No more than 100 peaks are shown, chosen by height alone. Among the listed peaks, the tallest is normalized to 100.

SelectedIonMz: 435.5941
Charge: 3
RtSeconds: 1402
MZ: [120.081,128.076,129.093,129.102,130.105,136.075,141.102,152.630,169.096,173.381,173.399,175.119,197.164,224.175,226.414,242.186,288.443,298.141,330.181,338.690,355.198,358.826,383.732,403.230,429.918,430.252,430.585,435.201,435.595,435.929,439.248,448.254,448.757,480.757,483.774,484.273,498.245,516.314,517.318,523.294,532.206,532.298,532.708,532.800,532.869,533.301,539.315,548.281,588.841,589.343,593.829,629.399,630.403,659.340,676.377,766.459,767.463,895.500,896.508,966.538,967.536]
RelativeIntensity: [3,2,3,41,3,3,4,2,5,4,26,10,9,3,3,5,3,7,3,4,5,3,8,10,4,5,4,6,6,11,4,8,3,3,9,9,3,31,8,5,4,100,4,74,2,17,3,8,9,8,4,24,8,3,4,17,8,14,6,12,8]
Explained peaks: 175.119 = y1; 403.230 = y3; 516.314 = y4; 629.399 = y5; 766.459 = y6; 383.732 = y6++; 895.500 = y7; 448.254 = y7++; 966.538 = y8; 483.774 = y8++; 532.298 = y9++; 588.841 = y10++; 242.186 = b2; 539.315 = b5; 676.377 = b6; 338.690 = b6++; 439.248 = y7-H2O++; 523.294 = y9-H2O++; 224.175 = b2-H2O; 330.181 = b6-NH3++; 429.918 = parent-NH3+++; 435.595 = parent+++; 141.102 = int PA-CO; 169.096 = int PA; 298.141 = int PAE; 435.201 = int PAEH; 548.281 = int PAEHL; 430.252 = parent-NH3+++ M+1; 430.585 = parent-NH3+++ M+2; 448.757 = y7++ M+1; 484.273 = y8++ M+1; 517.318 = y4 M+1; 532.800 = y9++ M+1; 533.301 = y9++ M+2; 589.343 = y10++ M+1; 630.403 = y5 M+1; 767.463 = y6 M+1; 896.508 = y7 M+1; 967.536 = y8 M+1
Peptide: KLPAEHLLVER
P(correct): 0.99
Close rivals: none in contention
Precursor mass error: -0.6 ppm
Source protein: Catalase-peroxidase (katG, A0A0D8FQQ1)
Measured neutral mass: 1303.760 Da
Stretches of unproven order: V9-E10

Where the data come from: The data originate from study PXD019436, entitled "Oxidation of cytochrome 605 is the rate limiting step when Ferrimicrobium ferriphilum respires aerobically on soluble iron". Sample origin: Ferrimicrobium acidiphilum DSM 19497. Sample conditions: run type: fraction series; strain: DSM 19497; material: cells; fraction: basic reverse phase fraction 09. Digest: trypsin. Setup: Orbitrap Fusion, HCD.